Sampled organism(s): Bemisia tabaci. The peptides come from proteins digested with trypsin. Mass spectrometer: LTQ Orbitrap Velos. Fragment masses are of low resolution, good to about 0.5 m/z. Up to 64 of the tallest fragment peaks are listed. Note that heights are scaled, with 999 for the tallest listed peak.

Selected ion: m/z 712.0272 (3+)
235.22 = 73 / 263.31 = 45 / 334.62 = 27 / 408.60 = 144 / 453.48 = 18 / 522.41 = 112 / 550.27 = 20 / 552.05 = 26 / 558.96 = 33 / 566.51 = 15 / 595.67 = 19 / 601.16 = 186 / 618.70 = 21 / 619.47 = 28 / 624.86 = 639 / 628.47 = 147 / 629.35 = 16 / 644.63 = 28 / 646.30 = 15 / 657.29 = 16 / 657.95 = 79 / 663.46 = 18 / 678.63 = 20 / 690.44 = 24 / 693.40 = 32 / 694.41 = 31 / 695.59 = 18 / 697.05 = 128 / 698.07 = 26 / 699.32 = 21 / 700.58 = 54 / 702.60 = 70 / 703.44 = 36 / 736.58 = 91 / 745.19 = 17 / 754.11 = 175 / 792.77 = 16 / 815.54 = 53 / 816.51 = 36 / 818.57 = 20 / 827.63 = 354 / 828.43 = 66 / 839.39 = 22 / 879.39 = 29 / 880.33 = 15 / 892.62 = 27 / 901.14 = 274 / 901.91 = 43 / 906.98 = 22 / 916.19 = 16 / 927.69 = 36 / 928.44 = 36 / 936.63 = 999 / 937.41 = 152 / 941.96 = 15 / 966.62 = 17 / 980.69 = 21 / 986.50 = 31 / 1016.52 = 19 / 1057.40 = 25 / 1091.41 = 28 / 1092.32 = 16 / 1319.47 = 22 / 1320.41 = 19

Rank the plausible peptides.
YVAFFNHPDIDGWQIRR - very high, 99%

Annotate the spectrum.
235.22 → a(2)
263.31 → b(2)
408.60 → y(6)++
522.41 → y(8)++
601.16 → y(14)+++
624.86 → y(15)+++
628.47 → b(5) or y(10)++
657.95 → y(16)+++
697.05 → y(11)++
754.11 → y(12)++
815.54 → y(6)
827.63 → y(13)++
879.39 → b(7)
880.33 → b(7) iso1
901.14 → y(14)++
927.69 → y(15)-H2O++
936.63 → y(15)++
980.69 → b(16)++
1091.41 → b(9)
1092.32 → b(9) iso1

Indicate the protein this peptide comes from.
Cytochrome c oxidase subunit 5A, mitochondrial (BEMITA_LOCUS11841, A0A9P0F7X4), residues 50 to 66.

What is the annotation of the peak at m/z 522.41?
The ion at m/z 522.41 is y(8)++, corresponding to the last 8 residues (IDGWQIRR), charge 2+.

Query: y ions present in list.
y6, y8, y11, y12, y13, y14, y15 and y16.

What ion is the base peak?
The m/z 936.63 peak is y(15)++, meaning the last 15 residues (AFFNHPDIDGWQIRR), charge 2+.